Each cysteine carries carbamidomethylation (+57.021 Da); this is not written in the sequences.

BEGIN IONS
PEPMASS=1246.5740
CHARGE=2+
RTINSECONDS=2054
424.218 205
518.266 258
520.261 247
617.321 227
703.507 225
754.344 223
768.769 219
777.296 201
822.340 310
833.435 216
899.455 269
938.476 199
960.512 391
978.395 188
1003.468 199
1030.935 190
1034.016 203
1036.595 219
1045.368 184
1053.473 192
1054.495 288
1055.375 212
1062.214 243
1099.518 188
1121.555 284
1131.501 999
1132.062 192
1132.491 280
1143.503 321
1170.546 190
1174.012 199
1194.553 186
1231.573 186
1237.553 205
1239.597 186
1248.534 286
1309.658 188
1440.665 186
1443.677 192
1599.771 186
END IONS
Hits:
- VMPFSTACGTPLSNFESNQNYK [tentative]
Fragment annotation: {"y20(2+)": 1131.501, "y9": 1143.503, "y3": 424.218, "precursor-H2O(2+)": 1237.553, "y12": 1440.665}

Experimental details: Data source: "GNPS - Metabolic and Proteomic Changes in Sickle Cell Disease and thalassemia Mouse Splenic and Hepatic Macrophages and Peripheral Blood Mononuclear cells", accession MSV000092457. The sample under study is from Mus musculus. The study asks how macrophage metabolism and proteome are reprogrammed in two mouse models of beta-globin disorders: Berkeley sickle cell mice (Berk-ss) and beta-thalassemia mice (Hbbth3/+). Both are compared with background C57BL6/J mice. Spleen macrophages, liver macrophages and peripheral blood mononuclear cells were profiled by metabolomics and proteomics. Proteins were subjected to digestion with trypsin. Measured on timsTOF Pro 2.